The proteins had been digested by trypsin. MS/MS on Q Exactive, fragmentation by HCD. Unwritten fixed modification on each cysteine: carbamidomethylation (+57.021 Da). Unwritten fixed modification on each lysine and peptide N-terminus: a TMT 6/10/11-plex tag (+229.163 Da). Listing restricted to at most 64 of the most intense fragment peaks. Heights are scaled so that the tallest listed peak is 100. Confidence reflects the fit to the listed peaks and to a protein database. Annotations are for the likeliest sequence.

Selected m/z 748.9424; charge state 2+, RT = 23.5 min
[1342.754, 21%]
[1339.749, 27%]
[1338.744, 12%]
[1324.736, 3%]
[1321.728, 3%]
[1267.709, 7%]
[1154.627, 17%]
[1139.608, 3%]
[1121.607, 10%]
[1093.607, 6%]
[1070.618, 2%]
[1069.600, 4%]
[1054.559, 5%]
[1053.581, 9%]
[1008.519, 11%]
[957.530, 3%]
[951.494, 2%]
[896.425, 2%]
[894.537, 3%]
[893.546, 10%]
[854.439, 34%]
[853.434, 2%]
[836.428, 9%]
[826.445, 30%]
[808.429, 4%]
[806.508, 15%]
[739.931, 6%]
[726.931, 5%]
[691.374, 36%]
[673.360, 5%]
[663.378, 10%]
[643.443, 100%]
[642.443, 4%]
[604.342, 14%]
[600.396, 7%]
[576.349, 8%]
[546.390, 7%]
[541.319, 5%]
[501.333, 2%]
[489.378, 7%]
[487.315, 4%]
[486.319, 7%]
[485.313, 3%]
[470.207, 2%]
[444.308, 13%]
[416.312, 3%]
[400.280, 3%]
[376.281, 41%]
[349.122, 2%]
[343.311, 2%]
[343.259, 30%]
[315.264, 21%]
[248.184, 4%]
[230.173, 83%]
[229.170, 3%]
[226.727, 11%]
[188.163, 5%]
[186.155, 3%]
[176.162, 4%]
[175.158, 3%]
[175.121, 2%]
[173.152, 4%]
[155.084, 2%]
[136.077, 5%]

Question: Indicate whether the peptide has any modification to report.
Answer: No modification to report.

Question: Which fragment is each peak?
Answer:
y1 +K	376.28
y3 +GI	546.39
y4 +P	643.44
y5 +Y	806.51
y6 +S	893.55
y7 +C	1053.58
y8 +T	1154.63
b1 +L	343.26
b2 +T	444.31
b3 +C	604.34
b4 +S	691.37
b5 +Y	854.44
b6 +P	951.49
b7 +G	1008.52
b8 +I	1121.61
b4-H2O	673.36
b5-H2O	836.43
a1	315.26
a2	416.31
a3	576.35
a4	663.38
a5	826.45
a8	1093.61
parent-H2O 2+	739.93
int(PG)	155.08
int(TCS)	349.12
immonium Y	136.08
tag ion	230.17
y6 iso1	894.54

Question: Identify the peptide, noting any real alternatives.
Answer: LTCSYPGIK 99%

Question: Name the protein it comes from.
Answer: Phosphoribulokinase, chloroplastic (At1g32060, P25697), residues 293 to 301.

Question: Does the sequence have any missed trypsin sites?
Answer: No missed cleavages.